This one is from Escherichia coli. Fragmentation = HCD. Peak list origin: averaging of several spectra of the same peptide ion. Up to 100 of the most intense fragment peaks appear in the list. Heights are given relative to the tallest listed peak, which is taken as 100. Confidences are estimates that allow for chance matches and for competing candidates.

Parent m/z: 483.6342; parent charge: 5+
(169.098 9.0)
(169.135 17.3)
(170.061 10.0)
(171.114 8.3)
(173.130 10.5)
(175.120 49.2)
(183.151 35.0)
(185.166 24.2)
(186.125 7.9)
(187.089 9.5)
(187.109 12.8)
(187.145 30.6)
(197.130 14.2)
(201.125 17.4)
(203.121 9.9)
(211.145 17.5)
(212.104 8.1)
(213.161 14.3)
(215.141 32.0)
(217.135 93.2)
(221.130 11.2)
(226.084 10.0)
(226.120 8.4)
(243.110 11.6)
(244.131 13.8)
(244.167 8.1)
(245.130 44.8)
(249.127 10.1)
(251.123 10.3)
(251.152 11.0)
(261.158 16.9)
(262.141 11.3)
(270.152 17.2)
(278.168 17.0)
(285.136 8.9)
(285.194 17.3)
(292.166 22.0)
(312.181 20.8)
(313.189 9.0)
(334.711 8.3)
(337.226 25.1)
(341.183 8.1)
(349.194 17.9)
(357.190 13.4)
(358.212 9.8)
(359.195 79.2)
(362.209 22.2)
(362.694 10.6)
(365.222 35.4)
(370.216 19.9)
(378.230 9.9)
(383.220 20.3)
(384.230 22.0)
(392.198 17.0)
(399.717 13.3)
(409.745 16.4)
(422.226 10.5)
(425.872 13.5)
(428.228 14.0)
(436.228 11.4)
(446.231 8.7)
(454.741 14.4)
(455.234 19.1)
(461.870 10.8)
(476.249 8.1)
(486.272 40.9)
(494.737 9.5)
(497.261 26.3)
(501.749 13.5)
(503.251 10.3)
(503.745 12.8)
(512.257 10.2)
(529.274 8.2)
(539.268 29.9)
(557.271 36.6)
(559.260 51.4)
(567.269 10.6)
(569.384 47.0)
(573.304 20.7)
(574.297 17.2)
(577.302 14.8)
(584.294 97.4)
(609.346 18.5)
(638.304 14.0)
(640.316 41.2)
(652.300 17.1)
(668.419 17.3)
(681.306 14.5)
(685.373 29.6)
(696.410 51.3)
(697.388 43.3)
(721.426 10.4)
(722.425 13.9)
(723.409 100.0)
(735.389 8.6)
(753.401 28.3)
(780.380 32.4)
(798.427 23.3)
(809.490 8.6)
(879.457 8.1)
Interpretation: RAEAEKWMDWANQTLSNAHR
Chance of being right: 0.99
Modified residues: none | Formula: C103H156N34O32S | Monoisotopic mass: 2413.1346 Da | Matched intensity: 27% | Protein match: Glutathione S-transferase GstB (gstB, P0ACA7) | Residues whose order the peaks leave open: R1-E3, A11-Q13
Interpreted peaks:
175.120	y1
312.181	y2
313.189	y2 M+1
349.194	y6(2+)
357.190	b3
383.220	y3
399.717	y7(2+)
428.228	b4
436.228	b7(2+)
446.231	internal KWM
454.741	y8-18(2+)
455.234	y8-17(2+)
497.261	y4
501.749	b8(2+)
512.257	y9-17(2+)
529.274	a5
557.271	b5
559.260	b9(2+)
567.269	y5-17
584.294	y5
640.316	y11-18(2+)
652.300	b10(2+)
685.373	b6
798.427	y7